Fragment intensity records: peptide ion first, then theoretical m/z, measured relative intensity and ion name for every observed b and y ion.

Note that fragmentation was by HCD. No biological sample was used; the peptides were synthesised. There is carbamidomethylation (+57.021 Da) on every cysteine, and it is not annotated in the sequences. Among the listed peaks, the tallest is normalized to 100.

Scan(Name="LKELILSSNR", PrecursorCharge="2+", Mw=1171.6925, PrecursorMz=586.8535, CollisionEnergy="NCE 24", peaks=[(175.12, 2, "y1"), (242.19, 41, "b2"), (289.16, 2, "y2"), (371.23, 22, "b3"), (376.19, 9, "y3"), (463.23, 36, "y4"), (484.31, 18, "b4"), (530.31, 33, "y9^2"), (576.31, 73, "y5"), (597.40, 31, "b5"), (689.39, 44, "y6"), (710.48, 19, "b6"), (797.51, 4, "b7"), (802.48, 38, "y7"), (931.52, 100, "y8")])

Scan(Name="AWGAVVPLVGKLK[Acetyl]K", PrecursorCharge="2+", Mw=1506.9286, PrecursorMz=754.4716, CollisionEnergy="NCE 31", peaks=[(147.11, 1, "y1"), (258.12, 12, "b2"), (315.15, 22, "b3"), (317.22, 4, "y2"), (386.18, 24, "b4"), (430.30, 1, "y3"), (462.82, 10, "y8^2"), (485.25, 22, "b5"), (512.35, 4, "y9^2"), (558.40, 3, "y4"), (584.32, 7, "b6"), (597.40, 1, "y11^2"), (615.42, 12, "y5"), (625.91, 3, "y12^2"), (714.49, 6, "y6"), (827.57, 4, "y7"), (924.62, 100, "y8"), (1023.69, 32, "y9"), (1122.76, 12, "y10"), (1193.80, 3, "y11"), (1250.82, 18, "y12")])

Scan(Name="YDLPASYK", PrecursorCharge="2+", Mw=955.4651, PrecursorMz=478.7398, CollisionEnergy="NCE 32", peaks=[(147.11, 7, "y1"), (279.10, 57, "b2"), (283.15, 11, "y5^2"), (310.18, 12, "y2"), (339.69, 2, "y6^2"), (392.18, 2, "b3"), (397.21, 23, "y3"), (468.25, 12, "y4"), (565.30, 100, "y5"), (678.38, 37, "y6"), (793.41, 27, "y7")])

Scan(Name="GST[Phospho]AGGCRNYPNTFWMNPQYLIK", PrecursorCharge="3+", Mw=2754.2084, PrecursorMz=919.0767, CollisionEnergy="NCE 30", peaks=[(147.11, 21, "y1"), (260.20, 14, "y2"), (373.28, 10, "y3"), (381.23, 4, "y6^2"), (536.34, 18, "y4"), (761.46, 100, "y6"), (875.50, 75, "y7"), (1006.54, 44, "y8"), (1104.39, 12, "b10"), (1151.55, 12, "y18^2"), (1180.06, 21, "y19^2"), (1192.62, 61, "y9"), (1215.58, 10, "y20^2"), (1339.69, 17, "y10")])

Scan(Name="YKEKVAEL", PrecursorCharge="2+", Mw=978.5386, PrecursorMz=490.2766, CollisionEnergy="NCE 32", peaks=[(132.10, 61, "y1"), (261.14, 12, "y2"), (292.17, 29, "b2"), (360.21, 6, "b6^2"), (408.74, 49, "y7^2"), (421.21, 13, "b3"), (424.73, 19, "b7^2"), (559.34, 24, "y5"), (648.37, 19, "b5"), (688.39, 100, "y6"), (719.41, 21, "b6"), (816.48, 42, "y7"), (848.45, 28, "b7")])

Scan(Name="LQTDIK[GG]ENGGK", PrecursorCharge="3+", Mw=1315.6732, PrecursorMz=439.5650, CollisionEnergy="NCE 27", peaks=[(147.11, 13, "y1"), (204.13, 9, "y2"), (242.15, 72, "b2"), (261.16, 26, "y3"), (343.20, 6, "b3"), (373.69, 25, "y6^2"), (375.20, 43, "y4"), (430.24, 59, "y7^2"), (458.22, 30, "b4"), (487.75, 13, "y8^2"), (504.24, 100, "y5"), (538.27, 70, "y9^2"), (571.31, 14, "b5"), (585.79, 3, "b10^2"), (602.30, 16, "y10^2"), (746.38, 46, "y6"), (859.46, 12, "y7"), (974.49, 7, "y8"), (1075.54, 2, "y9")])

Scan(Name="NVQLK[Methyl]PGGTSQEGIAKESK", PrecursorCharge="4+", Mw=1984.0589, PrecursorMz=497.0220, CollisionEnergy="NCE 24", peaks=[(214.12, 9, "b2"), (234.14, 4, "y2"), (342.18, 2, "b3"), (366.72, 1, "y7^2"), (463.57, 3, "y14^3"), (510.94, 4, "y15^3"), (538.78, 1, "y10^2"), (548.64, 18, "y16^3"), (562.32, 3, "y5"), (591.32, 100, "y17^3"), (624.35, 6, "y18^3"), (646.33, 1, "y13^2"), (694.85, 6, "y14^2"), (732.43, 3, "y7"), (861.47, 2, "y8")])

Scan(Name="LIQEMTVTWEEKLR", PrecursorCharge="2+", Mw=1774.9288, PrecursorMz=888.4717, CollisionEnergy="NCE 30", peaks=[(175.12, 17, "y1"), (227.18, 23, "b2"), (288.20, 5, "y2"), (355.23, 32, "b3"), (416.30, 12, "y3"), (484.28, 30, "b4"), (545.34, 12, "y4"), (615.32, 6, "b5"), (646.84, 5, "y10^2"), (674.38, 23, "y5"), (716.36, 4, "b6"), (775.39, 52, "y12^2"), (831.93, 14, "y13^2"), (860.46, 44, "y6"), (961.51, 100, "y7"), (1060.58, 51, "y8"), (1161.63, 88, "y9"), (1292.67, 43, "y10"), (1421.71, 45, "y11"), (1549.77, 18, "y12")])

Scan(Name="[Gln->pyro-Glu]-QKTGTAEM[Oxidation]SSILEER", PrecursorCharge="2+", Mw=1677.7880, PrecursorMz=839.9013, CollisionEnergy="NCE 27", peaks=[(175.12, 60, "y1"), (240.13, 77, "b2"), (304.16, 100, "y2"), (341.18, 29, "b3"), (398.20, 29, "b4"), (433.20, 66, "y3"), (499.25, 17, "b5"), (546.29, 91, "y4"), (570.29, 23, "b6"), (659.37, 29, "y5"), (699.33, 26, "b7"), (720.34, 38, "y13^2"), (746.40, 59, "y6"), (833.44, 99, "y7"), (980.47, 86, "y8"), (1109.51, 74, "y9"), (1180.55, 69, "y10"), (1246.60, 21, "b12"), (1338.62, 30, "y12"), (1375.64, 27, "b13")])